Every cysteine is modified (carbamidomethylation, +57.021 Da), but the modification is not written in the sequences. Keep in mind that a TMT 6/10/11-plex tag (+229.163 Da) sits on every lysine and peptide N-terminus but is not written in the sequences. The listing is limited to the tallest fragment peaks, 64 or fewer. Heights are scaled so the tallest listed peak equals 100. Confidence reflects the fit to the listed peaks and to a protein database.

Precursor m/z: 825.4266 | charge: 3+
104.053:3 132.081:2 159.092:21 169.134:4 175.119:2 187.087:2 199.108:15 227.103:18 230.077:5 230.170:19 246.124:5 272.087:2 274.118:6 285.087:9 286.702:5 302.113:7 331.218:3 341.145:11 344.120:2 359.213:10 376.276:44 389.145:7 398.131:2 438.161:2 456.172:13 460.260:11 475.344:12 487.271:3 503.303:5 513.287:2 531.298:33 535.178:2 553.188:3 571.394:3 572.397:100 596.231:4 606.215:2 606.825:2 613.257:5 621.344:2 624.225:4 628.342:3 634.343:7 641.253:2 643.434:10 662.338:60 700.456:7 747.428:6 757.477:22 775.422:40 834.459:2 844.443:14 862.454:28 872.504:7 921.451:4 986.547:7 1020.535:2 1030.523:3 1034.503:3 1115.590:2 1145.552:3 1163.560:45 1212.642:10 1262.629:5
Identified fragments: y1 = 376.276 | y2 = 475.344 | y3 = 572.397 | y3^2+ = 286.702 | y4 = 643.434 | y5 = 700.456 | y6 = 757.477 | y7 = 872.504 | y8 = 986.547 | y9 = 1115.590 | y10 = 1212.642 | y10^2+ = 606.825 | b1 = 359.213 | b2 = 460.260 | b3 = 531.298 | b4 = 662.338 | b5 = 775.422 | b6 = 862.454 | b8 = 1163.560 | b9 = 1262.629 | b3-H2O = 513.287 | b6-H2O = 844.443 | b7-H2O = 1030.523 | b8-H2O = 1145.552 | a1 = 331.218 | a3 = 503.303 | a4 = 634.343 | a5 = 747.428 | a6 = 834.459 | internal PE-CO = 199.108 | internal PE = 227.103 | internal ND = 230.077 | internal SW-CO = 246.124 | internal SW = 274.118 | internal WD = 302.113 | internal PEN = 341.145 | internal NDGG = 344.120 | internal SWD = 389.145 | internal PEND = 456.172 | immonium M = 104.053 | immonium W = 159.092 | whole tag = 230.170
Interpretation: ETAMLSWDVPENDGGAPVK (prob. 0.99)
Mods: only the fixed ones
Calculated mass: 2473.2565 Da
Precursor error: +0.6 ppm
Explained intensity: 90%
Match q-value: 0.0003
Source protein: Titin (Ttn, A2ASS6)
Species: Mus musculus
Observed mass: 2473.258 Da
Order not shown by the fragments: W7-D8

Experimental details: Sample species: Mus musculus. Proteins were cut into peptides with trypsin. Recorded with HCD fragmentation (instrument: Q Exactive HF).